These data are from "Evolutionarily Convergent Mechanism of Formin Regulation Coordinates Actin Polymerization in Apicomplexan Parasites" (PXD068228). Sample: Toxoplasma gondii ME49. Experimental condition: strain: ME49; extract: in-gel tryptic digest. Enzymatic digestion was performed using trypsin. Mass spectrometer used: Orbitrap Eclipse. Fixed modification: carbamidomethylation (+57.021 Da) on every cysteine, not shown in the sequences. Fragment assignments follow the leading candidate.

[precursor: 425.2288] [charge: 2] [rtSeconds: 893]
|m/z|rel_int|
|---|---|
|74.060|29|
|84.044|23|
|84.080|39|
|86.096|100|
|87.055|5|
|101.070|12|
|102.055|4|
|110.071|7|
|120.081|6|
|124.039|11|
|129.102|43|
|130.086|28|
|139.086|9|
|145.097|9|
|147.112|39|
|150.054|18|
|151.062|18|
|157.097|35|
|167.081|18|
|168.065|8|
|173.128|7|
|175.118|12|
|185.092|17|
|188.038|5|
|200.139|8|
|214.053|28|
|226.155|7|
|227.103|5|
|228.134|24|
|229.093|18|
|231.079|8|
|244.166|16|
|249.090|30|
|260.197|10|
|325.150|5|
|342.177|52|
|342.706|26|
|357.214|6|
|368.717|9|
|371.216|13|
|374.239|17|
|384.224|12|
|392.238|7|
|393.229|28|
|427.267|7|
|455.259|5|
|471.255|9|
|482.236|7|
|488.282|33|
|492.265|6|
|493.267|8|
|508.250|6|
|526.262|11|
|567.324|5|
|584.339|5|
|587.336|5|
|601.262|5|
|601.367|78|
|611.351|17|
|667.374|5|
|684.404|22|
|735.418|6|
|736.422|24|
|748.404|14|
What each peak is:
ion	m/z
y(1)	147.112
y(2)	260.197
y(3)	374.239
y(4)	488.282
y(5)	601.367
y(6)	748.404
b(2)	249.090
y(1)-H2O	129.102
y(1)-NH3	130.086
y(3)-NH3	357.214
y(4)-NH3	471.255
y(5)-NH3	584.339
y(6)-CH4SO	684.404
b(2)-CH4SO	185.092
b(2)-H2O	231.079
b(5)-CH4SO	526.262
a(1)	74.060
p-CH4SO++	393.229
int(INN)	342.177
int(INNI)	455.259
imm. K-NH3	84.080
imm. L/I	86.096
imm. N	87.055
Call: TM[+15.9949]INNIK (confidence 0.99)
Cleavages seen: 6 of 6
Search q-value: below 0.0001
Protein's organism: Toxoplasma gondii
Measured neutral mass: 848.443 Da